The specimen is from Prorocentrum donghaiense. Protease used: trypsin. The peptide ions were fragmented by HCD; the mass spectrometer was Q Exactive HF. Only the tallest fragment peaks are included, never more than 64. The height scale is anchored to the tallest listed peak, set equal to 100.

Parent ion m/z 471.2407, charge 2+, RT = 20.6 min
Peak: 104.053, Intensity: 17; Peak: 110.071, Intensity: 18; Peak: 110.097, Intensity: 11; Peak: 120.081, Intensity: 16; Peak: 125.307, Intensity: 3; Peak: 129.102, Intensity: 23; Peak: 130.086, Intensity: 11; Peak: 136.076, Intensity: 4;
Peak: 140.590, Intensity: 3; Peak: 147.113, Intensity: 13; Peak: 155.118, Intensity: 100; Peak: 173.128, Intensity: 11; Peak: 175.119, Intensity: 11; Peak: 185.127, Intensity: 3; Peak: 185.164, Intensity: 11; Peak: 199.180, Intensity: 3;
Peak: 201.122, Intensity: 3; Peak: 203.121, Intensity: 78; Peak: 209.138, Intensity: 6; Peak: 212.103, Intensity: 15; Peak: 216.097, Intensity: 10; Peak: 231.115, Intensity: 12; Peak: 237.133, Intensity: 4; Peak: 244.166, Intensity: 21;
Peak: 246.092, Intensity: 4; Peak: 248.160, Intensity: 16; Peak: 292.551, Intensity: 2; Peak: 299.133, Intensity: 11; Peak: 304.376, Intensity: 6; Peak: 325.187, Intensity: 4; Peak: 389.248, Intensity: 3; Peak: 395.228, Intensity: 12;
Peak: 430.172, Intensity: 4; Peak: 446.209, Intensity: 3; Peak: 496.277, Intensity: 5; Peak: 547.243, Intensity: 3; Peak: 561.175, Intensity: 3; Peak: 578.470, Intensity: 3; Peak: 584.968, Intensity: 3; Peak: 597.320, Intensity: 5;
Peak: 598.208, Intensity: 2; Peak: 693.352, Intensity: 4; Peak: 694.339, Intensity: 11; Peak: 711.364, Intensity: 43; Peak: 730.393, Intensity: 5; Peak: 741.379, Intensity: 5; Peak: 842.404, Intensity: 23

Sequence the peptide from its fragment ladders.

Precursor (2+) at m/z 471.2407: neutral mass 940.467 Da.

We read the y series from the C-terminus, starting from water plus a proton (19.018):
y1 147.113: +128.095 = K
y2 248.160: +101.047 = T
y3 395.228: +147.068 = F
y4 496.277: +101.049 = T
y5 597.320: +101.043 = T
y6 711.364: +114.044 = N
y7 842.404: +131.040 = M
The whole peptide (MH+) lies 99.07 above the last y ion, matching V

From a start of one proton (1.007), the b ions read from the N-terminal end:
b2 231.115: +230.108 = a gap (could be E + T, or M + V, in either order)
b4 446.209: +215.094 = a gap (could be N + T, or Q + S, in either order)

The peptide VMNTTFTK is the match, with a theoretical mass of 940.469 Da.

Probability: 99%
Explained peaks:
104.05 immonium M
120.08 immonium F
129.10 y1-H2O
130.09 y1-NH3
147.11 y1
203.12 a2
216.10 internal NT
231.12 b2
246.09 internal MN
248.16 y2
395.23 y3
446.21 b4
496.28 y4
597.32 y5
693.35 y6-H2O
694.34 y6-NH3
711.36 y6
842.40 y7